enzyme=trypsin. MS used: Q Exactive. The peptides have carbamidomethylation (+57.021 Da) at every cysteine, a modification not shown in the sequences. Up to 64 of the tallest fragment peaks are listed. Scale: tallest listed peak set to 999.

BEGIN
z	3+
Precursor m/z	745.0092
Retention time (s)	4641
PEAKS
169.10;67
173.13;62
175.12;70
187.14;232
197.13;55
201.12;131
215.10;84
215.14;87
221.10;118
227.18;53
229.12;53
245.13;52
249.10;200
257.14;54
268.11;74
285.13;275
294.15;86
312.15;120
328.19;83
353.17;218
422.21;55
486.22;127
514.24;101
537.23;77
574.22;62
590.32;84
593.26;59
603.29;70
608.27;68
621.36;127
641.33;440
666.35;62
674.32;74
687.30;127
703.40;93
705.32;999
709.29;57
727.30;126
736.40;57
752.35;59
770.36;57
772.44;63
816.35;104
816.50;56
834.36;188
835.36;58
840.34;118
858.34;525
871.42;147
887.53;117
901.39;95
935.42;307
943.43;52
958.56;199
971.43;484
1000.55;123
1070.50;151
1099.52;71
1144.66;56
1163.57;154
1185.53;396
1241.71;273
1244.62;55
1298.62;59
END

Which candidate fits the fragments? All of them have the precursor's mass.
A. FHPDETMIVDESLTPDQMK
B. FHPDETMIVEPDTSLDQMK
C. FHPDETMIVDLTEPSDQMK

Final answer: C, FHPDETMIVDLTEPSDQMK.

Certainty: very strong, 99%
Fragment matches:
mz,ion
187.14,internal LT-CO
197.13,internal LT-H2O
201.12,internal DL-CO
215.10,internal VD
215.14,internal LT
229.12,internal DL
245.13,internal MI
257.14,a2
285.13,b2
328.19,internal IVD
353.17,y6(2+)
486.22,b8(2+)
574.22,internal PDETM
593.26,b10(2+)
608.27,y5
687.30,y6-H2O
705.32,y6
709.29,b6-H2O
727.30,b6
816.35,y7-H2O
834.36,y7
840.34,b7-H2O
858.34,b7
935.42,y8
943.43,a8
971.43,b8
1070.50,b9
1185.53,b10
1298.62,b11